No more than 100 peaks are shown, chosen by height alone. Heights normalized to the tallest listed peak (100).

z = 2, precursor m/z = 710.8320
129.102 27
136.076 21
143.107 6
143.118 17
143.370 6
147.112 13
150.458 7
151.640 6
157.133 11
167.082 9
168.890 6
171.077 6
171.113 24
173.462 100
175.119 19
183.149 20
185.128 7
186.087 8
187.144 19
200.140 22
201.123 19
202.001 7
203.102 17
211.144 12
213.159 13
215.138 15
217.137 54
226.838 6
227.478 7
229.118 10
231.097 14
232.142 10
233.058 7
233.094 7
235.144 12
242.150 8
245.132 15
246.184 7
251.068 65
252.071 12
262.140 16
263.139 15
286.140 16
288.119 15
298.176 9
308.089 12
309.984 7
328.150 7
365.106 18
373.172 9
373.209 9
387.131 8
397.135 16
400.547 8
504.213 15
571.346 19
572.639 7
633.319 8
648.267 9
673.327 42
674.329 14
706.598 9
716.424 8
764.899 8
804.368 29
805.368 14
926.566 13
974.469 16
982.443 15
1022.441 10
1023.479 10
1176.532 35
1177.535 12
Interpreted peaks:
- y(1) +R, 175.119
- y(2) +G, 232.142
- y(6), 673.327
- y(7) +M, 804.368
- y(9) +GI, 974.469
- y(11) +SD, 1176.532
- b(2) +MI, 245.132
- b(5) +SDG, 504.213
- a(2), 217.137
- internal-DGI, 286.140
- internal-ISDG, 373.172
- y(6) M+1, 674.329
- y(7) M+1, 805.368
- y(11) M+1, 1177.535
Best candidate: MISDGIMPTNEGR - 99%
Modified residues: none; Molecular formula: C57H97N17O21S2; Calculated monoisotopic mass: 1419.6486 Da; Error: +0.6 ppm; Precursor neutral mass: 1419.649 Da; Residues whose order the peaks leave open: M1-I2, S3-D4, P8-E11

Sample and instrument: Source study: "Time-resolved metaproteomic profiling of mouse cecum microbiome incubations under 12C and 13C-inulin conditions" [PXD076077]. Digest: trypsin. Tandem mass spectra were obtained on Orbitrap Fusion by means of HCD fragmentation.